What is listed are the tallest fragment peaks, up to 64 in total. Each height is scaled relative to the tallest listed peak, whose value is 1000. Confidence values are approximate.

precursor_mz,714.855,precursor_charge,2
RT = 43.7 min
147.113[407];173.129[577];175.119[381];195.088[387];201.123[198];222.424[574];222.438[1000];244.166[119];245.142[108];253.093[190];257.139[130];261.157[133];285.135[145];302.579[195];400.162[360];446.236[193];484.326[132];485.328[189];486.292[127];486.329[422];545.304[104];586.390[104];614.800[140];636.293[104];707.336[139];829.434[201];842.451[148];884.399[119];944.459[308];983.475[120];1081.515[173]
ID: TVFHDFHVANGGK
P(correct): 0.99
Theoretical neutral mass: 1427.6946 Da | Share of listed intensity explained: 40% | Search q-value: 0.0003 | Protein: Aminomethyltransferase (KK1_004552, A0A151STU4) | Residues: 38-50 | Order not shown by the fragments: T1-V2, F6-H7, A9-N10
Ions assigned:
m/z 147.113: y1
m/z 173.129: a2
m/z 201.123: b2
m/z 261.157: y3
m/z 400.162: internal FHD
m/z 446.236: y5
m/z 545.304: y6
m/z 614.800: y11^2
m/z 829.434: y8
m/z 884.399: b7
m/z 944.459: y9
m/z 983.475: b8
m/z 1081.515: y10

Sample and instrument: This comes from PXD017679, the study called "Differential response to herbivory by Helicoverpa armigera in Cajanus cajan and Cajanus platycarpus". Sampled organism(s): Cajanus cajan. The sample: material: leaf. Proteins were proteolysed with trypsin. Instrument used: Q Exactive HF.